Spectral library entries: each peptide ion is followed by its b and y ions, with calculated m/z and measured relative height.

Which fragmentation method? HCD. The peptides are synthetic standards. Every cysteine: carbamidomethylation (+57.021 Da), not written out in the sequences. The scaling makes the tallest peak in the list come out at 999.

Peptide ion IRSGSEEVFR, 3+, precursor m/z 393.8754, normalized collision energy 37
	322.1874 [999] [y2]
	175.1190 [839] [y1]
	421.2558 [729] [y3]
	630.3206 [440] [b6]
	550.2984 [420] [y4]
	501.2780 [410] [b5]
	414.2459 [290] [b4]
	759.3632 [190] [b7]
	270.1924 [130] [b2]
	357.2245 [60] [b3]
	679.3409 [60] [y5]
	533.7675 [30] [y9(2+)]
	211.1315 [10] [y3(2+)]

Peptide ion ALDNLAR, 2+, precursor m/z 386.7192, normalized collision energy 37
	588.3100 [999] [y5]
	473.2831 [759] [y4]
	175.1190 [719] [y1]
	246.1561 [240] [y2]
	185.1284 [210] [b2]
	359.2401 [150] [y3]
	701.3940 [80] [y6]
	414.1983 [30] [b4]
	527.2824 [30] [b5]
	300.1554 [20] [b3]

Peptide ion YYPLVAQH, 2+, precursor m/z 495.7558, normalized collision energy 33
	664.3777 [999] [y6]
	332.6925 [889] [y6(2+)]
	454.2408 [729] [y4]
	156.0768 [599] [y1]
	414.2242 [500] [y7(2+)]
	355.1725 [470] [y3]
	567.3250 [420] [y5]
	284.1353 [170] [y2]
	827.4410 [160] [y7]
	327.1339 [100] [b2]
	284.1661 [20] [y5(2+)]

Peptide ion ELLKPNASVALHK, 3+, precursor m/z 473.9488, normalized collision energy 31
	468.2929 [999] [y4]
	468.7667 [589] [y9(2+)]
	567.3613 [450] [y5]
	532.8142 [430] [y10(2+)]
	147.1128 [360] [y1]
	284.1717 [350] [y2]
	654.3933 [340] [y6]
	936.5261 [290] [y9]
	589.3562 [240] [y11(2+)]
	397.2558 [200] [y3]
	243.1339 [100] [b2]
	327.7003 [100] [y6(2+)]
	234.6501 [80] [y4(2+)]
	725.4304 [80] [y7]
	637.3668 [60] [b12(2+)]
	363.2189 [50] [y7(2+)]
	645.8983 [50] [y12(2+)]
	839.4734 [40] [y8]
	853.4778 [30] [b8]

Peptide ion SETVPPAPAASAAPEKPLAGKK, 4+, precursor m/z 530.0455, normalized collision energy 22
	479.2804 [999] [y15(3+)]
	567.6613 [699] [y18(3+)]
	718.4170 [380] [y15(2+)]
	682.3406 [200] [b7]
	634.3721 [130] [y13(2+)]
	217.0819 [90] [b2]
	598.8535 [90] [y12(2+)]
	669.8906 [90] [y14(2+)]
	514.2507 [70] [b5]
	417.1980 [50] [b4]
	318.1296 [40] [b3]
	484.3004 [40] [y9(2+)]
	850.9883 [40] [y18(2+)]
	519.8190 [30] [y10(2+)]
	555.3375 [30] [y11(2+)]
	600.6841 [30] [y19(3+)]
	753.9355 [30] [y16(2+)]
	802.4620 [30] [y17(2+)]
	611.3035 [20] [b6]
	535.3104 [10] [y17(3+)]

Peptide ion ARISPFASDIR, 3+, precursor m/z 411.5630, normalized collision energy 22
	561.2991 [999] [y5]
	490.2620 [769] [y4]
	288.2030 [619] [y2]
	428.2616 [609] [b4]
	672.3828 [569] [b6]
	263.1608 [480] [b5(2+)]
	372.2136 [200] [b7(2+)]
	403.2299 [200] [y3]
	336.6950 [120] [b6(2+)]
	708.3675 [120] [y6]
	743.4199 [100] [b7]
	245.6346 [80] [y4(2+)]
	281.1532 [80] [y5(2+)]
	214.6344 [50] [b4(2+)]
	175.1190 [30] [y1]
	415.7296 [30] [b8(2+)]
	525.3143 [30] [b5]
	341.2296 [10] [b3]

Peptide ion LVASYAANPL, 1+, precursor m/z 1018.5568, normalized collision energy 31
	229.1547 [999] [y2]
	343.1976 [330] [y3]
	605.3293 [290] [b6]
	676.3665 [290] [b7]
	213.1598 [240] [b2]
	284.1969 [240] [b3]
	534.2922 [170] [b5]
	371.2289 [160] [b4]
	790.4094 [150] [b8]

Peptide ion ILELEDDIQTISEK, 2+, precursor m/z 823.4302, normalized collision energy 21
	363.1874 [999] [y3]
	1177.5583 [839] [y10]
	356.2180 [819] [b3]
	227.1754 [799] [b2]
	1048.5157 [709] [y9]
	1419.6849 [659] [y12]
	1290.6423 [649] [y11]
	710.3461 [430] [y12(2+)]
	705.3777 [370] [y6]
	577.3192 [330] [y5]
	469.3021 [300] [b4]
	598.3447 [230] [b5]
	766.8881 [230] [y13(2+)]
	933.4888 [200] [y8]
	828.3986 [170] [b7]
	476.2715 [150] [y4]
	818.4618 [150] [y7]
	941.4826 [150] [b8]
	1283.6730 [150] [b11]
	1069.5411 [120] [b9]
	1170.5889 [100] [b10]
	713.3716 [90] [b6]
	276.1554 [80] [y2]
	645.8248 [80] [y11(2+)]
	147.1128 [70] [y1]
	1532.7690 [40] [y13]
	467.2480 [20] [y8(2+)]
	589.2828 [20] [y10(2+)]
	1370.7050 [10] [b12]
	1499.7476 [10] [b13]

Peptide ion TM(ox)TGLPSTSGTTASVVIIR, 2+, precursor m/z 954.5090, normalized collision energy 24
	1388.7744 [999] [y14]
	520.2436 [330] [b5]
	694.8908 [160] [y14(2+)]
	407.1595 [130] [b4]
	249.0903 [90] [b2]
	1103.6418 [90] [y11]
	830.4674 [80] [y17(2+)]
	1016.6099 [60] [y10]
	175.1190 [50] [y1]
	1204.6896 [50] [y12]
	401.2871 [40] [y3]
	1659.9276 [40] [y17]
	288.2030 [30] [y2]
	350.1380 [30] [b3]
	500.3555 [30] [y4]
	686.4559 [30] [y6]
	858.5407 [30] [y8]
	1291.7216 [30] [y13]
	1558.8799 [30] [y16]
	704.3284 [20] [b7]
	751.4329 [20] [y15(2+)]
	1501.8584 [20] [y15]
	757.4930 [10] [y7]
	892.4081 [10] [b9]
	959.5884 [10] [y9]
	1222.5620 [10] [b13]
	1507.7308 [10] [b16]

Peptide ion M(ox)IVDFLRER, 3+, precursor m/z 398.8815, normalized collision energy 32
	360.7112 [999] [y5(2+)]
	467.7589 [649] [y7(2+)]
	418.2247 [330] [y6(2+)]
	175.1190 [260] [y1]
	524.3009 [140] [y8(2+)]
	287.1770 [60] [y4(2+)]
	304.1616 [60] [y2]
	230.6350 [20] [y3(2+)]
	261.1267 [20] [b2]
	460.2627 [20] [y3]
	573.3467 [10] [y4]
	835.4421 [10] [y6]

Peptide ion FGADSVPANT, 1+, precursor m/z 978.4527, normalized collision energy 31
	402.1983 [999] [y4]
	234.1084 [250] [y2]
	391.1612 [190] [b4]
	276.1343 [60] [b3]
	305.1456 [50] [y3]
	478.1932 [50] [b5]
	205.0972 [40] [b2]
	501.2667 [40] [y5]
	577.2617 [30] [b6]

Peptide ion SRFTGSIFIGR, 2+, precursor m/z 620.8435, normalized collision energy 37
	997.5466 [999] [y9]
	850.4781 [861] [y8]
	896.4625 [724] [b8]
	175.1190 [649] [y1]
	636.3100 [350] [b6]
	244.1404 [312] [b2]
	492.2929 [275] [y4]
	232.1404 [237] [y2]
	692.4090 [187] [y6]
	345.2245 [162] [y3]
	605.3770 [162] [y5]
	1066.5680 [150] [b10]
	577.3275 [100] [y10(2+)]
	1009.5466 [100] [b9]
	391.2088 [37] [b3]
	549.2780 [37] [b5]
	448.7349 [25] [b8(2+)]
	318.6586 [12] [b6(2+)]